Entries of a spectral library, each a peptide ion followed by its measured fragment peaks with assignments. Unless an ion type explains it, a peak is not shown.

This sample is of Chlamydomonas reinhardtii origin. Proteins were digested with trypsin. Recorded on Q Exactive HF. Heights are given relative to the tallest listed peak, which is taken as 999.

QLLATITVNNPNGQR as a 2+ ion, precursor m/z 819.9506
999.4969 : 999 <y9>
1284.6656 : 880 <y12>
1213.6298 : 835 <y11>
1112.5818 : 492 <y10>
799.3829 : 298 <y7>
898.4526 : 217 <y8>
571.3005 : 152 <y5>
685.3375 : 99 <y6>
355.2348 : 60 <b3>
242.1507 : 57 <b2>
214.1549 : 56 <a2>
982.4794 : 55 <y9-NH3>
338.2091 : 54 <b3-NH3>
409.2485 : 22 <b4-NH3>
224.1399 : 20 <b2-H2O>
175.1186 : 17 <y1>
510.2973 : 16 <b5-NH3>
214.1183 : 15 <internal-VN>
Match confidence: secure, 99%

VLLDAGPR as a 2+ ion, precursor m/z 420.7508
628.3429 : 999 <y6>
400.2307 : 641 <y4>
515.2573 : 514 <y5>
741.4260 : 378 <y7>
175.1194 : 175 <y1>
185.1653 : 170 <a2>
213.1602 : 78 <b2>
383.2037 : 68 <y4-NH3>
255.1457 : 53 <y2-NH3>
329.1936 : 49 <y3>
Match confidence: secure, 99%

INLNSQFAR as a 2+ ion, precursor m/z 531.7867
835.4415 : 999 <y7>
722.3571 : 949 <y6>
949.4844 : 905 <y8>
932.4528 : 510 <y8-NH3>
608.3130 : 398 <y5>
705.3297 : 173 <y6-NH3>
228.1342 : 155 <b2>
175.1191 : 130 <y1>
466.7317 : 128 <y8-NH3²⁺>
521.2834 : 100 <y4>
818.4161 : 79 <y7-NH3>
393.2210 : 66 <y3>
Match confidence: secure, 99%

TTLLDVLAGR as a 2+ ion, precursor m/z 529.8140
743.4420 : 999 <y7>
630.3577 : 905 <y6>
856.5255 : 820 <y8>
515.3290 : 526 <y5>
298.1762 : 146 <b3-H2O>
416.2624 : 133 <y4>
185.0928 : 68 <b2-H2O>
328.1860 : 56 <internal-LDV>
203.1034 : 52 <b2>
175.1059 : 51 <a2>
303.1776 : 46 <y3>
342.2007 : 43 <internal-LLD>
286.1525 : 29 <y3-NH3>
441.2691 : 29 <internal-LLDV>
613.3368 : 16 <y6-NH3>
232.1411 : 15 <y2>
316.1889 : 15 <b3>
Match confidence: secure, 99%

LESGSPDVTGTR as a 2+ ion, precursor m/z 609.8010
976.4691 : 999 <y10>
745.3840 : 474 <y7>
889.4419 : 193 <y9>
533.3074 : 129 <y5>
215.1394 : 73 <a2>
648.3304 : 48 <y6>
832.4162 : 42 <y8>
373.1956 : 39 <y7²⁺>
243.1346 : 37 <b2>
434.2367 : 29 <y4>
175.1193 : 20 <y1>
Match confidence: secure, 99%

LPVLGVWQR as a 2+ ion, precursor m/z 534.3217
758.4282 : 999 <y6>
645.3455 : 574 <y5>
857.4976 : 566 <y7>
954.5510 : 230 <y8>
169.1335 : 66 <internal-PV-CO>
489.2529 : 63 <y3>
197.1297 : 47 <internal-PV>
211.1442 : 45 <b2>
310.2110 : 34 <b3>
175.1195 : 25 <y1>
588.3239 : 20 <y4>
741.4052 : 20 <y6-NH3>
286.1512 : 18 <y2-NH3>
628.3245 : 15 <y5-NH3>
472.2301 : 14 <y3-NH3>
315.1441 : 12 <internal-WQ>
Match confidence: secure, 99%